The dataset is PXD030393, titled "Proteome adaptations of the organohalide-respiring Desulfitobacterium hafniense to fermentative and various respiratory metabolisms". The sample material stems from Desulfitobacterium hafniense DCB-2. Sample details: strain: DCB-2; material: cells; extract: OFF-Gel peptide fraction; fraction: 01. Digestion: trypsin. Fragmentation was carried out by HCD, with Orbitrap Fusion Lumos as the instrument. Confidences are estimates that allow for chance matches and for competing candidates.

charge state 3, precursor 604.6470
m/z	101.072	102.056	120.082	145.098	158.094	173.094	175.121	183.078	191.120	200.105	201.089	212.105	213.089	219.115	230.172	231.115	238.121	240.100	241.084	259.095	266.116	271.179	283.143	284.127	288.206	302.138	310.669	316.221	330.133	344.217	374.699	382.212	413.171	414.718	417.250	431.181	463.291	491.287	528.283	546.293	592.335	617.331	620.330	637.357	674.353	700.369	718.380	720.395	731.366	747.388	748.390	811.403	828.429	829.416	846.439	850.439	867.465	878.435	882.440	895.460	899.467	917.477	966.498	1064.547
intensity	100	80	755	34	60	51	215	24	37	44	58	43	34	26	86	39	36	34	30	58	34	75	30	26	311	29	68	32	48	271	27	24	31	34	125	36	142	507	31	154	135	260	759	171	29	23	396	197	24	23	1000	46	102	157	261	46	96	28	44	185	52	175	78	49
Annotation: 175.12 y1 +R, 288.21 y2 +I, 417.25 y3 +E, 546.29 y4 +E, 617.33 y5 +A, 718.38 y6 +T, 846.44 y7 +Q, 917.48 y8 +A, 1064.55 y9 +F, 344.22 b1 +(tmt)-N, 491.29 b2 +F, 620.33 b3 +E, 748.39 b4 +Q, 895.46 b5 +F, 966.50 b6 +A, 158.09 y1-17, 271.18 y2-17, 528.28 y4-18, 700.37 y6-18, 828.43 y7-18, 829.42 y7-17, 414.72 y7-18(2+), 899.47 y8-18, 731.37 b4-17, 878.44 b5-17, 316.22 a1, 463.29 a2, 592.34 a3, 720.40 a4, 867.47 a5, 145.10 TA-28 internal, 173.09 TA internal, 183.08 AE-18 internal, 191.12 FA-28 internal, 200.11 AQ internal, 201.09 AE internal, 219.12 FA internal, 241.08 EE-18 internal, 259.10 EE internal, 284.13 TAE-18 internal, 302.14 TAE internal, 330.13 AEE internal, 431.18 TAEE internal, 101.07 imm(Q), 102.06 imm(E), 120.08 imm(F), 230.17 whole tag
Peptide candidates:
1. (tmt)-NFEQFAQTAEEIR - confident
Mods: a TMT 6/10/11-plex tag on the N-terminus; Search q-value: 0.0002; Protein: Phosphoenolpyruvate carboxykinase (ATP) (pckA, B8FZX0); Measured neutral mass: 1810.919 Da